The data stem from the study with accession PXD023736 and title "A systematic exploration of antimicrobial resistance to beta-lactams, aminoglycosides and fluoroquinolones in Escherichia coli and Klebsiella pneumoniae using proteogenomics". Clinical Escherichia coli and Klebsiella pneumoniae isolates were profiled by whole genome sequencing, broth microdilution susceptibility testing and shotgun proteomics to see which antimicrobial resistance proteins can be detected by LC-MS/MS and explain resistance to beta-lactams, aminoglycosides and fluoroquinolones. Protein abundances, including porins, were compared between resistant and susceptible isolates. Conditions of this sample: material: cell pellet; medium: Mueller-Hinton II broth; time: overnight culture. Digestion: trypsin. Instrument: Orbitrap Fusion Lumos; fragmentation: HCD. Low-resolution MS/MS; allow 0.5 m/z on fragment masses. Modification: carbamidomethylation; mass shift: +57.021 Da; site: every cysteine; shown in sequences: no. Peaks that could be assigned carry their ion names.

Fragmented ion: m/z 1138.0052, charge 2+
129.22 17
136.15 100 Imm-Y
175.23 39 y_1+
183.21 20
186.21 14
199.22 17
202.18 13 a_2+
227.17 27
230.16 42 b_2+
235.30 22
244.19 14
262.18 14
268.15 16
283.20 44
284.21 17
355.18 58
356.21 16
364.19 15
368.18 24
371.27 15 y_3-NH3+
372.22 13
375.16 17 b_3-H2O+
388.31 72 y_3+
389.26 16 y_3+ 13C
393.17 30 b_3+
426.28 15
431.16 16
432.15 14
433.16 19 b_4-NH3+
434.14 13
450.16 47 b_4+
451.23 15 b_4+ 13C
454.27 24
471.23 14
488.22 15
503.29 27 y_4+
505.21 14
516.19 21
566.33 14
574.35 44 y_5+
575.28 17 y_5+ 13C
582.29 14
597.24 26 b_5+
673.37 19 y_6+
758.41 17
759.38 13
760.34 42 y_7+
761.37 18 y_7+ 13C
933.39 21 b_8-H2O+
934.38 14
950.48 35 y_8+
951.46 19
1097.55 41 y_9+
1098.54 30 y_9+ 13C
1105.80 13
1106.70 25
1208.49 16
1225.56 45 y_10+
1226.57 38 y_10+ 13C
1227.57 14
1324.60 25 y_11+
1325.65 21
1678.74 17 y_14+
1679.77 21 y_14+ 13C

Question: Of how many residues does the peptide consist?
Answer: Number of residues: 19.

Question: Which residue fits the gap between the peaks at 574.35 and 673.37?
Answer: Observed difference: 99.02. Matching residue: valine (V). Residue mass: 99.07.

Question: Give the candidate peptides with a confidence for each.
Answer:
- NDYGM[Oxidation]PEQVQFW[Trp->Kynurenin]SVADNVR - 90%

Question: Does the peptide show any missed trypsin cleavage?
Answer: Zero missed sites.

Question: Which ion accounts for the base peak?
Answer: The signal at m/z 136.15 is annotated Imm-Y: the immonium ion of tyrosine.

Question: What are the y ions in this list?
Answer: y1, y3, y4, y5, y6, y7, y8, y9, y10, y11 and y14.

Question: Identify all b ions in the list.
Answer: b2, b3, b4 and b5.